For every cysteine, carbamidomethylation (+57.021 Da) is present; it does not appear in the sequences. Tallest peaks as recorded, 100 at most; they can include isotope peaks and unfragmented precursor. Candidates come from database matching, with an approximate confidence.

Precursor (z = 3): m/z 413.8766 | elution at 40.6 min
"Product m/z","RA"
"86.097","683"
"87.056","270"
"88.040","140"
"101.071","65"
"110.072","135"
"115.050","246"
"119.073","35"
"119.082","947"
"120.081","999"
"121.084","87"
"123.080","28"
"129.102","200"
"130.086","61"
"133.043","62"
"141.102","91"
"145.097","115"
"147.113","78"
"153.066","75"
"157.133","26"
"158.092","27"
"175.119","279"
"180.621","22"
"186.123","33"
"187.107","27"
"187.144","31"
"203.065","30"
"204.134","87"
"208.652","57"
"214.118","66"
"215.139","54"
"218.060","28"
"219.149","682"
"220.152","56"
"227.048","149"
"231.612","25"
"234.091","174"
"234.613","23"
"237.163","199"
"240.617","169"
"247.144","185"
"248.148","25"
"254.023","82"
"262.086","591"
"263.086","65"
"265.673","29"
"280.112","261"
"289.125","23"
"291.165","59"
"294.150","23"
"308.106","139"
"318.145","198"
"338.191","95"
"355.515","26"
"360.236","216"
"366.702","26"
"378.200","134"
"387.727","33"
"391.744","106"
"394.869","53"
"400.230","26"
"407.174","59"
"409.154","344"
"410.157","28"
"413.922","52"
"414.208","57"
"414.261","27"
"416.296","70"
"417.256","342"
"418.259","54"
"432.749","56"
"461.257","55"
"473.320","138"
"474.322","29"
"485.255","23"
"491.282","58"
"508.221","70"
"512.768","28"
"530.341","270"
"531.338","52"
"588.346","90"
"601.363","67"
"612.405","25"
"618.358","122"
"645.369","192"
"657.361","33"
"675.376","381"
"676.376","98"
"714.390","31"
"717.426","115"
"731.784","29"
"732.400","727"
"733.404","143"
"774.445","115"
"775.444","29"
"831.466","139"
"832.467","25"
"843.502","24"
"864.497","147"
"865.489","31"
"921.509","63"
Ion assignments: L/I immonium at 86.097 | D immonium at 88.040 | F immonium at 120.081 | F immonium+i at 121.084 | C(cam) immonium at 133.043 | y1-17 at 158.092 | y1 at 175.119 | a2 at 234.091 | b2 at 262.086 | b2+i at 263.086 | y3^2 at 265.673 | y5^2 at 366.702 | y2-17 at 400.230 | internal-CFV at 407.174 | b3 at 409.154 | b3+i at 410.157 | y2 at 417.256 | y2+i at 418.259 | b4 at 508.221 | y3 at 530.341 | y4 at 645.369 | y5-18 at 714.390 | y5 at 732.400 | y5+i at 733.404 | y6 at 831.466 | y6+i at 832.467
Possible peptides:
* TCFVSDLK(+114.04)R (firm, 99%)
Modified residues: a diglycine remnant of ubiquitin on K8; Elemental formula: C52H86N16O17S; Monoisotopic mass: 1238.6078 Da; Precursor error: +0.2 ppm; From protein: Actin-related protein 10 (Actr10, Q9QZB7); Taxon: Mus musculus

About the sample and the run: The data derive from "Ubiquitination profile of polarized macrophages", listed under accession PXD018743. The analysed material came from Mus musculus. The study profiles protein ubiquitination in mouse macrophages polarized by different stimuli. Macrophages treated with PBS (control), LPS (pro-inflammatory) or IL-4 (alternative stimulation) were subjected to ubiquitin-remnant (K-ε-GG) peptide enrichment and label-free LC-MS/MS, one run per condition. The protease here was trypsin. Data were collected with HCD fragmentation on Q Exactive.